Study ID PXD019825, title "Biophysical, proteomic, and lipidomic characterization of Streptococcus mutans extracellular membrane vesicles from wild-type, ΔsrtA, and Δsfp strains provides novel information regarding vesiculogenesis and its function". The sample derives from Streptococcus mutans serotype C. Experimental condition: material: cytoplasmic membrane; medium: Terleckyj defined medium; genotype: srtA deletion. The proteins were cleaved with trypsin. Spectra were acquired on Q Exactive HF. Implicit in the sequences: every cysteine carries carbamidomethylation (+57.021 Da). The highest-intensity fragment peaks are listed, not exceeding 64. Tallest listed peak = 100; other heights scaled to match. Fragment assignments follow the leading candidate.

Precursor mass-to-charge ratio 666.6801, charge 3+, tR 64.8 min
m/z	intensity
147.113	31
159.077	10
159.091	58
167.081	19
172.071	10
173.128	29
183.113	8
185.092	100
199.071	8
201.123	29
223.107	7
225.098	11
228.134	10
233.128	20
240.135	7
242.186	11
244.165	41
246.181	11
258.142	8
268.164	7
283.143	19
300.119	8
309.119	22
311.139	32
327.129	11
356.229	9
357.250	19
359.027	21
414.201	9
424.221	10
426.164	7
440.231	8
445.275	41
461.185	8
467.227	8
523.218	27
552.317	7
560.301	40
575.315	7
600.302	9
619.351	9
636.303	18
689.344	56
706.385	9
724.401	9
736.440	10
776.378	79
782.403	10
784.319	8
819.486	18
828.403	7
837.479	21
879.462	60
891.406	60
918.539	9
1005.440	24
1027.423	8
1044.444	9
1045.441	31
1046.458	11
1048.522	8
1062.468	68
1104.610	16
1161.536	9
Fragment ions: y1 147.113; int(GN) 172.071; int(TV-CO) 173.128; int(TV-H2O) 183.113; int(TV) 201.123; int(QV) 228.134; b2 242.186; y2 246.181; int(FY-CO) 283.143; int(FY) 311.139; y3-H2O 356.229; int(FYI) 424.221; y4 445.275; y10-NH3++ 523.218; b4 552.317; y5 560.301; y6 689.344; b6 736.440; y7 776.378; b7-H2O 819.486; b7 837.479; y8 891.406; b8-H2O 918.539; y9 1005.440; y10-H2O 1044.444; y10-NH3 1045.441; y10 1062.468; y11 1161.536
Interpretation: IKFYIATVGNN[Deamidated]SEDAQVK
Posterior probability: 0.95
PTMs: deamidation on N11; Elemental formula: C89H140N22O30; Precursor error: +3.9 ppm; Share of listed intensity explained: 54%; Bond coverage: 13 of 17; Measured neutral mass: 1997.018 Da